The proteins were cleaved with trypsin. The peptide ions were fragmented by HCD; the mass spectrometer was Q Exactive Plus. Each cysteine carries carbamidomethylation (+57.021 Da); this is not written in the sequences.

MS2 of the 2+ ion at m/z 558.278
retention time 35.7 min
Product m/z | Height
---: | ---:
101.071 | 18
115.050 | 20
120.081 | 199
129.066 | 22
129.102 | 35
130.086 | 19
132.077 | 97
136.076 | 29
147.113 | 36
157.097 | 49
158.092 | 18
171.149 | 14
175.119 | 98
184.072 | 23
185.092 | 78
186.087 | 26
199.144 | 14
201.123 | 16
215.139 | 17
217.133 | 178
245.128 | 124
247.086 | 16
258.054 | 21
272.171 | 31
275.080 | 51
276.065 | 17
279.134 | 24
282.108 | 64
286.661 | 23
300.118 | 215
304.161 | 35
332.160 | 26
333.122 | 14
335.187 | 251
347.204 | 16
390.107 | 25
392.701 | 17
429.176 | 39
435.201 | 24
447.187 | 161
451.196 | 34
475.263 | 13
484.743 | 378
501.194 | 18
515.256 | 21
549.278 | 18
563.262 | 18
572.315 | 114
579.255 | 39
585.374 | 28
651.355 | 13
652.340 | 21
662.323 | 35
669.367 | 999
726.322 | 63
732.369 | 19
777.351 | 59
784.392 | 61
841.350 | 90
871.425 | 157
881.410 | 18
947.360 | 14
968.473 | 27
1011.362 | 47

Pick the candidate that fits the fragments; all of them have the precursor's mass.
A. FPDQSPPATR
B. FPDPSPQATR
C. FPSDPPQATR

Which one? C, FPSDPPQATR.

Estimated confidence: 99%
Explained peaks: 101.071 -> Q immonium, 120.081 -> F immonium, 157.097 -> internal PS-CO, 158.092 -> y(1)-NH3, 175.119 -> y(1), 185.092 -> internal PS, 217.133 -> a(2), 245.128 -> b(2), 282.108 -> internal PSD-H2O, 286.661 -> y(5)++, 300.118 -> internal PSD, 332.160 -> b(3), 335.187 -> y(6)++, 347.204 -> y(3), 392.701 -> y(7)++, 429.176 -> b(4)-H2O, 447.187 -> b(4), 475.263 -> y(4), 484.743 -> y(9)++, 549.278 -> p-H2O++, 572.315 -> y(5), 651.355 -> y(6)-H2O, 652.340 -> y(6)-NH3, 669.367 -> y(6), 784.392 -> y(7), 871.425 -> y(8), 968.473 -> y(9)
Probable second peptide in the scan: NCDFQM[+15.9949]ER, charge 2, m/z 558.22; its peaks: 275.080 -> b(2), 304.161 -> y(2), 390.107 -> b(3), 451.196 -> y(3), 579.255 -> y(4), 726.322 -> y(5), 841.350 -> y(6)